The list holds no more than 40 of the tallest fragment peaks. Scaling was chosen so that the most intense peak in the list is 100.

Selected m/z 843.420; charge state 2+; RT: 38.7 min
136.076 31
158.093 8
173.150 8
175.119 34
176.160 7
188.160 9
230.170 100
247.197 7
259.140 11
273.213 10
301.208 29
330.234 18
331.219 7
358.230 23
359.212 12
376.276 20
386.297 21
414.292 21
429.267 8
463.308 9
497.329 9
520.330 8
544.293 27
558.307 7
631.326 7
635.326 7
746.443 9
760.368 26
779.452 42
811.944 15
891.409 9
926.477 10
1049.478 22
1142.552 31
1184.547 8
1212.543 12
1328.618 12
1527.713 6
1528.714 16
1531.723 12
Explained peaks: y1 +R at 175.119, y8 at 926.477, y10 +SE at 1142.552, y12 +AD at 1328.618, b1 +[+229.1629]-Q at 358.230, b2 +A at 429.267, b3 +D at 544.293, b4 +S at 631.326, b5 +E at 760.368, b6 +M at 891.409, b8 +TG at 1049.478, b9 +Y at 1212.543, y1-17 at 158.093, y2-17 at 259.140, a1 at 330.234, a9 at 1184.547, immonium Y at 136.076, tag ion at 230.170
Ranking:
1. [+229.1629]-QADSEMTGYVVTR	90%
Modifications: a TMT 6/10/11-plex tag on the N-terminus
Intensity explained: 58%
Cleavages seen: 9 of 12
Taxon: Mus musculus
Neutral mass: 1684.825 Da
Residues the ladder does not order: T7-G8, V10-T12

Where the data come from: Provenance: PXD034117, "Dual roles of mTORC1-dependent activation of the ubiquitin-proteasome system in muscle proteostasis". Sample species: Mus musculus. Experimental condition: material: skeletal muscle. Proteolysis: trypsin. Note that the instrument was Q Exactive HF.